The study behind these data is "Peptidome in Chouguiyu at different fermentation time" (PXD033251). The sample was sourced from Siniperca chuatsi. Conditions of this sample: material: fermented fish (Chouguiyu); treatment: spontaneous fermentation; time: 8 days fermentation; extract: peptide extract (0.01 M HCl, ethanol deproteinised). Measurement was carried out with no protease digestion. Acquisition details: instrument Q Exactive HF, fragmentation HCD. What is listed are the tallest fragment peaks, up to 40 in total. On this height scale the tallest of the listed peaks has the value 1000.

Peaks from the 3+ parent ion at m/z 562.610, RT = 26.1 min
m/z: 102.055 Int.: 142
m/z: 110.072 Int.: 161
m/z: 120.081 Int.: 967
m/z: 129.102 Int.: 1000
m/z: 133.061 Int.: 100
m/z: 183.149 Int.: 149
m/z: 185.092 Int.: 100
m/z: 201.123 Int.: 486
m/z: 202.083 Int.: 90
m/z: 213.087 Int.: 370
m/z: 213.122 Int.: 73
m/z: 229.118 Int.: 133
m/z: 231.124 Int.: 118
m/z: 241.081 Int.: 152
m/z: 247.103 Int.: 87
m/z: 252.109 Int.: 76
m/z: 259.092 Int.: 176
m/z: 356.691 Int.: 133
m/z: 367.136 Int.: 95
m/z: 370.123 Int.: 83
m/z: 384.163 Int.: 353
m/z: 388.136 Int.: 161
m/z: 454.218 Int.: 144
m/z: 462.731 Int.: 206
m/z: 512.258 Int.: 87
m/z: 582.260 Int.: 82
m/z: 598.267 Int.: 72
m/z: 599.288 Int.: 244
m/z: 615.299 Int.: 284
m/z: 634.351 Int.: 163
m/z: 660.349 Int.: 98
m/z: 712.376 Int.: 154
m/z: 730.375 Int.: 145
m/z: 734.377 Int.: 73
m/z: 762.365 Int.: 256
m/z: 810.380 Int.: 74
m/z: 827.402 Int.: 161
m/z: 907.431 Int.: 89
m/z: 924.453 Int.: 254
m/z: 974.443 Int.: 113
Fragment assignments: y1 +N at 133.061 | y2 +N at 247.103 | y3 +H at 384.163 | y4 +K at 512.258 | y5 +S at 599.288 | y6 +L at 712.376 | y6 2+ at 356.691 | y7 +D at 827.402 | y8 +P at 924.453 | y8 2+ at 462.731 | b5 at 615.299 | b6 +F at 762.365 | b8 +PD at 974.443 | y3-NH3 at 367.136 | y5-NH3 at 582.260 | y7-NH3 at 810.380 | y8-NH3 at 907.431 | y8-NH3 2+ at 454.218 | b5-NH3 at 598.267 | a6 at 734.377 | internal PD-CO at 185.092 | internal LS at 201.123 | internal PD at 213.087 | internal VE at 229.118 | internal EE-H2O at 241.081 | internal HN at 252.109 | internal EE at 259.092 | internal EEE-H2O at 370.123 | internal EEE at 388.136 | immonium E at 102.055 | immonium H at 110.072 | immonium F at 120.081
Putative peptide: KVEEEFPDLSKHNN [very strong]
Mods: none; Molecular formula: C73H112N20O26; Calculated monoisotopic mass: 1684.8057 Da; Intensity explained: 77%; Bond coverage: 9 of 13; Protein: creatine kinase (C7ASM1); Residues: 15-28; Precursor neutral mass: 1684.808 Da; Residues the ladder does not order: K1-E5